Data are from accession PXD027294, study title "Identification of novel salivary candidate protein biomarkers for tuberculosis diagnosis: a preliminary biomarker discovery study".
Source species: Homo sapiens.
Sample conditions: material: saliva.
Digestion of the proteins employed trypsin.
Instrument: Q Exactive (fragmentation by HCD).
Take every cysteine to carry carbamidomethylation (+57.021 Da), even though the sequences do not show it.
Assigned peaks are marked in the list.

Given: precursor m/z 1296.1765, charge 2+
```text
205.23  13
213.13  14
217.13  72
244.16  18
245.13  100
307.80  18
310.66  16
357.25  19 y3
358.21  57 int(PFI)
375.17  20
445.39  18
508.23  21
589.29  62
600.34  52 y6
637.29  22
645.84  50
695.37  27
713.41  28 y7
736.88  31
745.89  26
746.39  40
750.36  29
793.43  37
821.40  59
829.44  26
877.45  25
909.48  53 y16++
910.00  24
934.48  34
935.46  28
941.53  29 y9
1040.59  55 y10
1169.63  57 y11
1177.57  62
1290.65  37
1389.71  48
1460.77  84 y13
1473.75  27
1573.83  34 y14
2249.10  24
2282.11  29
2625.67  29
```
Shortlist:
#1 WFPAGSKPFIYQEVIDLGGEPIK, probable
Chemical formula: C125H183N27O33; Monoisotopic mass: 2590.3472 Da; Intensity explained: 30%; Cleavages seen: 9 of 22; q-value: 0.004; Precursor neutral mass: 2590.338 Da; Order not fixed by the main ion series: W1-K7, P8-F9, Y11-Q12, I15-D16, G18-E20, P21-K23